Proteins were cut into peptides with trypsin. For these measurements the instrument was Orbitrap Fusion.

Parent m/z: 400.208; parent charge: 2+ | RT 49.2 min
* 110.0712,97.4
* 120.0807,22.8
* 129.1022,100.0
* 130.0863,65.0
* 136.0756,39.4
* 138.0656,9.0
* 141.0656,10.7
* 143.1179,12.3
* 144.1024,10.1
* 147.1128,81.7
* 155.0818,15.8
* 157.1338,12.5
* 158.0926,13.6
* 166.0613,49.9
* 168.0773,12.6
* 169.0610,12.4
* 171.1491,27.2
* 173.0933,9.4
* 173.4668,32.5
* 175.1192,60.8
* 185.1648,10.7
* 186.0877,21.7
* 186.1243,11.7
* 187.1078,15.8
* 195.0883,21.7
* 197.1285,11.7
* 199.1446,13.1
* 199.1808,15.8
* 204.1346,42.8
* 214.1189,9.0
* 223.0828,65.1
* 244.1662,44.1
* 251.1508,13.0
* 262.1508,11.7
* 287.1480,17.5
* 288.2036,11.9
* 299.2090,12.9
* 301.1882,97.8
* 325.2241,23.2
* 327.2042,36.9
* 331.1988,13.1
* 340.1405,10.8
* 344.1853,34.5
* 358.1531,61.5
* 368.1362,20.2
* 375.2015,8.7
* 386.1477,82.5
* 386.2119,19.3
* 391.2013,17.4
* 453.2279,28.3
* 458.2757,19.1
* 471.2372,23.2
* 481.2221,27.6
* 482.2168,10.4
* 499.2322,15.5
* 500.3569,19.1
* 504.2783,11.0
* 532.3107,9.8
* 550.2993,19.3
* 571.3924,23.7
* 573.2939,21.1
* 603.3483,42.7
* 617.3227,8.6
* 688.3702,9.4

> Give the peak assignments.
y1 +K (147.1128), y2 +G (204.1346), y3 +P (301.1882), b1 +[Formyl]-H (166.0613), b2 +G (223.0828), b3 +Y (386.1477), b4 +I (499.2322), y1-18 (129.1022), y1-17 (130.0863), y2-18 (186.1243), y2-17 (187.1078), y6-17 (617.3227), b3-18 (368.1362), b4-18 (481.2221), a1 (138.0656), a2 (195.0883), a3 (358.1531), a4 (471.2372), precursor-18^2+ (391.2013), internal-PG (155.0818), Imm-H (110.0712), Imm-Y (136.0756)

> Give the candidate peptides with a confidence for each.
- [Formyl]-HGYIPGK	85%
- something unlisted	15%

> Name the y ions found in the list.
y1, y2 and y3.